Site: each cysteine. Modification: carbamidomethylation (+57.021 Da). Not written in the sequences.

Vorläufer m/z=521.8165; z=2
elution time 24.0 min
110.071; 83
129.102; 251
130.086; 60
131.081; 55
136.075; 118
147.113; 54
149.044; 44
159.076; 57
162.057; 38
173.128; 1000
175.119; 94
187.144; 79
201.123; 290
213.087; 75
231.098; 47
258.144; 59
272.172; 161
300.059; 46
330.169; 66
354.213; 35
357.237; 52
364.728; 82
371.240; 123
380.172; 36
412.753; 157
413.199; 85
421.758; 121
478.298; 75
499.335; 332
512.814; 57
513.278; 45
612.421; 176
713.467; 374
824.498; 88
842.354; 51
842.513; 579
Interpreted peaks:
173.128 a2
842.513 y7
713.467 y6
499.335 y4
201.123 b2
612.421 y5
272.172 y2
412.753 y7-H2O^2
371.240 y3
421.758 y7^2
175.119 y1
824.498 y7-H2O
413.199 b4-H2O
478.298 y8^2
213.087 internal ET-H2O
330.169 b3
512.814 prec-H2O^2
357.237 y6^2
231.098 internal ET
354.213 y3-NH3
First choice: SIETIKVPR
Chance of being right: 0.99
Close rivals: none close
Chemical formula: C46H83N13O14; Calculated monoisotopic mass: 1041.6182 Da; Error: +0.2 ppm; Specificity: one end was not made by the enzyme

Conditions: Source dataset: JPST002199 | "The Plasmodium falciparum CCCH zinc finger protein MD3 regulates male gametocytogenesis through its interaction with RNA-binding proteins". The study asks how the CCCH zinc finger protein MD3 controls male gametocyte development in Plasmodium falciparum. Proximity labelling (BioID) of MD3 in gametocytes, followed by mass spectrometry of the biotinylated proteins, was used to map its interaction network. BioID proximity labelling in gametocytes, streptavidin enrichment of biotinylated proteins, then LC-MS/MS proteomics. Conditions of this sample: organism: Plasmodium falciparum. Digestion was done with trypsin. The peptide ions were fragmented by HCD.